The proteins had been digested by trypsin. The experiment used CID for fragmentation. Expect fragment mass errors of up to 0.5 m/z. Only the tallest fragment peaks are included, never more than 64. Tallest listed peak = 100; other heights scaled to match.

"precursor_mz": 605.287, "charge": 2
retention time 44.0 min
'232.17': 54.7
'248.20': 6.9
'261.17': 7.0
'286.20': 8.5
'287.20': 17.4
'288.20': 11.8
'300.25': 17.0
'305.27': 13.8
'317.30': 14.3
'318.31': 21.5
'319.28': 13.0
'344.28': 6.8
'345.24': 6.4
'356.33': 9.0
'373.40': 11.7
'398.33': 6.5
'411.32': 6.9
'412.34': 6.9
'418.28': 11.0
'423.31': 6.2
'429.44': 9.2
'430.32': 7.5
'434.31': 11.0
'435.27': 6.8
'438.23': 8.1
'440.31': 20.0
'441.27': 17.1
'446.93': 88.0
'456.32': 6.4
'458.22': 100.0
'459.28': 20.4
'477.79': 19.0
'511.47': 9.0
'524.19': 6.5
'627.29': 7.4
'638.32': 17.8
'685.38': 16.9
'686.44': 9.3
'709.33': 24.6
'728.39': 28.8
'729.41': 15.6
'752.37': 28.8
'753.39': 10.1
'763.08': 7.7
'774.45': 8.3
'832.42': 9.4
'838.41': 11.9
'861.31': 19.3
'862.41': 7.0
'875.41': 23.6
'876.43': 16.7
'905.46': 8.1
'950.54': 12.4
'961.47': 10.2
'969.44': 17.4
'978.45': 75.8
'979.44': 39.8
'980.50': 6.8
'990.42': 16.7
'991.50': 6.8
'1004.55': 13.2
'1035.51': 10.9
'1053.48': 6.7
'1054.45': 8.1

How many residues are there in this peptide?
Its length is 10 residues.

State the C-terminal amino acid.
That is arginine (R).

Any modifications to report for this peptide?
Negative.

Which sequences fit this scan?
STEFMRPEGR (0.99)

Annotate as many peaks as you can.
232.17 (y2) | 344.28 (y3-NH3) | 373.40 (y6^2) | 446.93 (y7^2) | 458.22 (y4) | 459.28 (y4 M+1) | 511.47 (y8^2) | 728.39 (y6-NH3) | 729.41 (y6-NH3 M+1) | 752.37 (b6) | 753.39 (b6 M+1) | 832.42 (b7-NH3) | 875.41 (y7-NH3) | 876.43 (y7-NH3 M+1) | 961.47 (b8-NH3) | 978.45 (b8) | 979.44 (b8 M+1) | 1035.51 (b9)

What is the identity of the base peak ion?
Peak m/z 458.22 -> y4: the last 4 residues (PEGR), charge 1+.

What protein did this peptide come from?
ATP-dependent 6-phosphofructokinase (pfkA, A0A1Z3N4X1, Bdellovibrio bacteriovorus), residues 80 to 89.

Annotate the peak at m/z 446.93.
You are looking at y7^2 at m/z 446.93, which corresponds to the last 7 residues (FMRPEGR), charge 2+.

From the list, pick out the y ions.
y2, y4, y6, y7 and y8.